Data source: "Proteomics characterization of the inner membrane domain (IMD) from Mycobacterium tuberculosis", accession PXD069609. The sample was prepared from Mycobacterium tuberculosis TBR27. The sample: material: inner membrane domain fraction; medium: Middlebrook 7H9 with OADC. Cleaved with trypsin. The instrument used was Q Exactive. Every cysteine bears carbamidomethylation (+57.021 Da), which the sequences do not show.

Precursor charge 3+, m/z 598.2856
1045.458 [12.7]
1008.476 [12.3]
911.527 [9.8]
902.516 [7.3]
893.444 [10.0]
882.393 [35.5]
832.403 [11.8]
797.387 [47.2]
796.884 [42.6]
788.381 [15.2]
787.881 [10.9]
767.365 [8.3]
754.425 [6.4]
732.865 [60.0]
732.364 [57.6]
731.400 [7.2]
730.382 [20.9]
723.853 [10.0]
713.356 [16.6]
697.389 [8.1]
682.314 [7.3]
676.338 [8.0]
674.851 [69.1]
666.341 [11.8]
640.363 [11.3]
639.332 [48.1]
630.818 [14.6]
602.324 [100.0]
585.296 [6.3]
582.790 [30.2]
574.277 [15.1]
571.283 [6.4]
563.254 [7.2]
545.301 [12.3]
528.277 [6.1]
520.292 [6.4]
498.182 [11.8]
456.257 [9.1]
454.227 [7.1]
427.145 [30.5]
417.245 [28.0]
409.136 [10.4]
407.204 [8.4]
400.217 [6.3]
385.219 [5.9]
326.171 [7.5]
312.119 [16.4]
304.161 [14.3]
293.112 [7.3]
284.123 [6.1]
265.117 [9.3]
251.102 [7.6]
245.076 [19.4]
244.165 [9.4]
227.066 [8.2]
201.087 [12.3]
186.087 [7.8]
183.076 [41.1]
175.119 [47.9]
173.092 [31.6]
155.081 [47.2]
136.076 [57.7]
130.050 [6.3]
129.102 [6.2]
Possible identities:
#1 EAEDALRDYQGQLER	near certain, 99%
Monoisotopic mass: 1791.8388 Da; Error: -2.1 ppm; Intensity explained: 83%; Source protein: Multifunctional 2-oxoglutarate metabolism enzyme (kgd, P9WIS5); Precursor neutral mass: 1791.835 Da; Residues whose order the peaks leave open: none
Matched peaks: 175.119 [y1], 304.161 [y2], 417.245 [y3], 545.301 [y4], 602.324 [y5], 730.382 [y6], 893.444 [y7], 1008.476 [y8], 582.790 [y9(2+)], 639.332 [y10(2+)], 674.851 [y11(2+)], 732.364 [y12(2+)], 796.884 [y13(2+)], 832.403 [y14(2+)], 201.087 [b2], 400.217 [y3-NH3], 528.277 [y4-NH3], 585.296 [y5-NH3], 713.356 [y6-NH3], 574.277 [y9-NH3(2+)], 630.818 [y10-NH3(2+)], 666.341 [y11-NH3(2+)], 723.853 [y12-NH3(2+)], 787.881 [y13-H2O(2+)], 183.076 [b2-H2O], 312.119 [b3-H2O], 427.145 [b4-H2O], 498.182 [b5-H2O], 767.365 [b7-H2O], 882.393 [b8-H2O], 1045.458 [b9-H2O], 173.092 [a2], 186.087 [QG internal], 227.066 [ED-H2O internal], 245.076 [ED internal], 385.219 [LRD internal], 456.257 [DALR internal], 563.254 [RDYQ internal], 136.076 [immonium Y], 732.865 [y12(2+) 13C], 788.381 [y13-H2O(2+) 13C], 797.387 [y13(2+) 13C]